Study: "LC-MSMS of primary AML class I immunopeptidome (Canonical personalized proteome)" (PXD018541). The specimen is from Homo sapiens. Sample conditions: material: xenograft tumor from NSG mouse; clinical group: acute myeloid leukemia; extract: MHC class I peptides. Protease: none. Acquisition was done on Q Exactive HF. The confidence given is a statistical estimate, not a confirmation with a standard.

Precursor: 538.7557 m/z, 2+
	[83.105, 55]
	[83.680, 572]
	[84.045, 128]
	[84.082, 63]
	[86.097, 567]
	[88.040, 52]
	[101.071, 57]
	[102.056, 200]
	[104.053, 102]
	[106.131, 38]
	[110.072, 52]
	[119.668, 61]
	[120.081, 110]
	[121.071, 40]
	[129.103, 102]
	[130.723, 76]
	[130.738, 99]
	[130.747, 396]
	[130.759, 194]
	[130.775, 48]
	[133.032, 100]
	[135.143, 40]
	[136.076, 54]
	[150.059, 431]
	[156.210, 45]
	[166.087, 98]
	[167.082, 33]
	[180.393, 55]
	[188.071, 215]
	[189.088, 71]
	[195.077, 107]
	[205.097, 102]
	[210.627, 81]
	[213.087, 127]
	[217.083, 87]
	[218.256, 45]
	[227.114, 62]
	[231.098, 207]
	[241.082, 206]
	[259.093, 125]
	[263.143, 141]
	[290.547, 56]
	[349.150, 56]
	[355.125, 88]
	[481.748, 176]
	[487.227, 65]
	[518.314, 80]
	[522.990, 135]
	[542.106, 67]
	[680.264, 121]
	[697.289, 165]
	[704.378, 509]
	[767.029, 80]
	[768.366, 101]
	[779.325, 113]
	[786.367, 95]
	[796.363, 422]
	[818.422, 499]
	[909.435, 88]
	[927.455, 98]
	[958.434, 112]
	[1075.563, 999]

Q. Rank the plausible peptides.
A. EENGERVLM
Assignment confidence: 0.99

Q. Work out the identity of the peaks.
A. E-H2O immonium (84.045) | L/I immonium (86.097) | a1+ (102.056) | M immonium (104.053) | y1+ (150.059) | a2+ (231.098) | b2-H2O+ (241.082) | b2+ (259.093) | y2+ (263.143) | b6-H2O++ (349.150) | b3-H2O+ (355.125) | y4+ (518.314) | b6-H2O+ (697.289) | y6+ (704.378) | b7-H2O+ (796.363) | y7+ (818.422) | b8+ (927.455)

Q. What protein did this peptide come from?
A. NudC domain-containing protein 3 (NUDCD3, Q8IVD9), residues 230 to 238.

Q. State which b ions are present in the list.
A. b2 and b8.

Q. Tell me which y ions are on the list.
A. y1, y2, y4, y6 and y7.

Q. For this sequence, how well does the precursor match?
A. Computed m/z 538.7557, giving 0.0 ppm error.